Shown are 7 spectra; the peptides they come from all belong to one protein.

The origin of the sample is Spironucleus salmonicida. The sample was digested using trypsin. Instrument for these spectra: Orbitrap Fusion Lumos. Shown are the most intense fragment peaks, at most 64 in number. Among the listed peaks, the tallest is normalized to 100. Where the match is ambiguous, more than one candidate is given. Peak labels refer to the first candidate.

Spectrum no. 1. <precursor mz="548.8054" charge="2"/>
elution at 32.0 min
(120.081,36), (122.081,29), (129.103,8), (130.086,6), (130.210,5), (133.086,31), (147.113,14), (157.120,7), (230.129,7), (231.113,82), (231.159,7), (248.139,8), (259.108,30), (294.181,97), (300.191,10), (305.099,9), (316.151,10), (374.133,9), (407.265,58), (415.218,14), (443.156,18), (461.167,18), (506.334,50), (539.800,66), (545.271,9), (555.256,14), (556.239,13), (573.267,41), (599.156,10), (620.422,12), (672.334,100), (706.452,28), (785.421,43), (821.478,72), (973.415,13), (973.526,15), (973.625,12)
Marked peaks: y1 147.11; y2 294.18; y3 407.27; y4 506.33; y6 706.45; y7 821.48; y1-H2O 129.10; y1-NH3 130.09; b2-NH3 259.11; b3-NH3 374.13; b4-NH3 461.17; b5-H2O 573.27; b6-H2O 672.33; b7-H2O 785.42; a2 248.14; precursor-H2O++ 539.80; SLV internal 300.19; DSL internal 316.15; DSLV internal 415.22; immonium F 120.08
Proposed sequence: QFDSLVIFK 0.99

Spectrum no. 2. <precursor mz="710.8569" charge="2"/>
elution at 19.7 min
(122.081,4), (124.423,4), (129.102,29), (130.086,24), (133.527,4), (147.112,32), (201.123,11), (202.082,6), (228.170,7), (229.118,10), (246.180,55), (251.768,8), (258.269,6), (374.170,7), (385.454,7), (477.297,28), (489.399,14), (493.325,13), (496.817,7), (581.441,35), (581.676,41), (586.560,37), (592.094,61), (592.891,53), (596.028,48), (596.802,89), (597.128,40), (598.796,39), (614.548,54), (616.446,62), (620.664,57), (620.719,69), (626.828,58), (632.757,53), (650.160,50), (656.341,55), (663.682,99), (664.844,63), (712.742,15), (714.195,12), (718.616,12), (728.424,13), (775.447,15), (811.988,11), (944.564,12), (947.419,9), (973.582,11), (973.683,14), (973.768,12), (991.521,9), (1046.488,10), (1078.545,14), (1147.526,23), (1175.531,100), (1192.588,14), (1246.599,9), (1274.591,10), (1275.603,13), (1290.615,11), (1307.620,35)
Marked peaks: y1 147.11; y2 246.18; y6 775.45; y8 991.52; y9 1078.55; y10 1192.59; y10++ 596.80; y11 1307.62; b2 229.12; b9 1046.49; b10 1175.53; b11 1274.59; y1-H2O 129.10; y1-NH3 130.09; y2-H2O 228.17; a2 201.12; a11 1246.60; PFE internal 374.17; b11 isotope 1275.60
Proposed sequence: IDNSTDRPFEVK 0.99

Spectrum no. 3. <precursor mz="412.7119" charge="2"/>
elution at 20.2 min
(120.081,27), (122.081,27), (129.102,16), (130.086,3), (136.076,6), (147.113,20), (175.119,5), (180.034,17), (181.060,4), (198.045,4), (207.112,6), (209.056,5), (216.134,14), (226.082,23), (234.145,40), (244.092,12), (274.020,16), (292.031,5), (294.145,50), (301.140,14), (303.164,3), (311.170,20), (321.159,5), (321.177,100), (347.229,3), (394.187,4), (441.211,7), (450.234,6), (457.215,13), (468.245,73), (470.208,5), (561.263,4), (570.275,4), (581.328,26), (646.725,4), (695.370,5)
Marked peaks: y1 147.11; y2 234.15; y3 321.18; y4 468.25; y5 581.33; y6 695.37; b2 244.09; y1-H2O 129.10; y1-NH3 130.09; y2-H2O 216.13; y3-H2O 303.16; y4-H2O 450.23; b2-H2O 226.08; immonium F 120.08
Proposed sequence: ENIFSSK 0.99

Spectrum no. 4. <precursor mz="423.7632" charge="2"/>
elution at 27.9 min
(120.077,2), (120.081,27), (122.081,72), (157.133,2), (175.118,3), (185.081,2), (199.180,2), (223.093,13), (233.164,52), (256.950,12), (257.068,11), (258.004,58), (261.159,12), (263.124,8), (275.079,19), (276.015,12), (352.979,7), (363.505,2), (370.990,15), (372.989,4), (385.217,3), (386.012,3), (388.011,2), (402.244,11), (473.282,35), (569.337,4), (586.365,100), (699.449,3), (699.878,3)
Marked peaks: y1 175.12; y3 402.24; y4 473.28; y5 586.37; y6 699.45; b2 261.16; y3-NH3 385.22; y5-NH3 569.34; a2 233.16; immonium F 120.08
Proposed sequence: FILAINR 0.99

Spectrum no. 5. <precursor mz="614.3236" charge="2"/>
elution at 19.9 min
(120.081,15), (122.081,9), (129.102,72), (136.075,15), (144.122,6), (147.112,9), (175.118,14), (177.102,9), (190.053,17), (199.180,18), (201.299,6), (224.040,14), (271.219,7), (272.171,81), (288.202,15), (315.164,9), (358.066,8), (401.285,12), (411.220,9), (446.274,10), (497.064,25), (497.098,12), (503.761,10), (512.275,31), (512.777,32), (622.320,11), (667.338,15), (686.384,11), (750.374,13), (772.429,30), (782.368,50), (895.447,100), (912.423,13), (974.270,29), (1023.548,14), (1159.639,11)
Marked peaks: y1 147.11; y3 411.22; y5 667.34; y6 782.37; y7 895.45; y8 1023.55; y8++ 512.28; b4 446.27; y1-H2O 129.10; y8-NH3++ 503.76; a2 177.10; immonium F 120.08; immonium Y 136.08; y8++ isotope 512.78
Proposed sequence: GFKLDQQTYK 0.99

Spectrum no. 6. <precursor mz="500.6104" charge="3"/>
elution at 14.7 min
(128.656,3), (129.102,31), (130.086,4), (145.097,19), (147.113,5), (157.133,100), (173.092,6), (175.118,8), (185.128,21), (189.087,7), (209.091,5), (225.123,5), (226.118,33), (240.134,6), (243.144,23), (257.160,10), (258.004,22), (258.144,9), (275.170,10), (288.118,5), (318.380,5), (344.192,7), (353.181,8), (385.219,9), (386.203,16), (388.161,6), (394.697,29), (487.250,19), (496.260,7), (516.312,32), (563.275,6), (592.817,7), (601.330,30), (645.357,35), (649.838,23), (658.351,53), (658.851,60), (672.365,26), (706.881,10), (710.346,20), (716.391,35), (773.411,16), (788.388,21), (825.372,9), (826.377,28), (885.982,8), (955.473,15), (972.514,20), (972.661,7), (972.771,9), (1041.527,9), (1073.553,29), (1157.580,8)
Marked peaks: y1 147.11; y2 275.17; y4 516.31; y5 645.36; y6 716.39; y8 972.51; y9 1073.55; y10++ 601.33; y11++ 658.35; b2 185.13; y1-H2O 129.10; y1-NH3 130.09; y2-H2O 257.16; y2-NH3 258.14; y3-H2O 385.22; y3-NH3 386.20; y8-NH3 955.47; y10-NH3++ 592.82; y11-NH3++ 649.84; a2 157.13; NK internal 243.14; NKT internal 344.19; y11++ isotope 658.85
Proposed sequence: ALNKTQQAELQQK 0.99

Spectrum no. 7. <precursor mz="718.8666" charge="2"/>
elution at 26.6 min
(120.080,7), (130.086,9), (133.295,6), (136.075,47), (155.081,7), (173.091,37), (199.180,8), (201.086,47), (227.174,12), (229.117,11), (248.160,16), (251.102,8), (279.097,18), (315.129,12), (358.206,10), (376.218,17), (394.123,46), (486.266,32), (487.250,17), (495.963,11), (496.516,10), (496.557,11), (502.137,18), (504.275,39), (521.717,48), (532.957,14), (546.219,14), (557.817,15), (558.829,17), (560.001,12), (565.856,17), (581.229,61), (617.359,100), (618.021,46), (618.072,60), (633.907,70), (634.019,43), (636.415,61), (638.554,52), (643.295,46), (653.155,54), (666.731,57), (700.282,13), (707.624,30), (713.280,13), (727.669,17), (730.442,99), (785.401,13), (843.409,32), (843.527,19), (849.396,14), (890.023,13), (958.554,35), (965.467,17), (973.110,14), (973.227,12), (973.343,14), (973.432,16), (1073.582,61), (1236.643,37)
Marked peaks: y2 248.16; y3 376.22; y4 504.28; y5 617.36; y6 730.44; y7 843.53; y8 958.55; y9 1073.58; y10 1236.64; b2 201.09; y1-NH3 130.09; y3-H2O 358.21; y4-H2O 486.27; y4-NH3 487.25; a2 173.09; YDD internal 394.12; immonium Y 136.08
Proposed sequence: AEYDDLLLQQTK 0.99

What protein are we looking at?
Hydin-like protein (SS50377_14303, V6LPU5).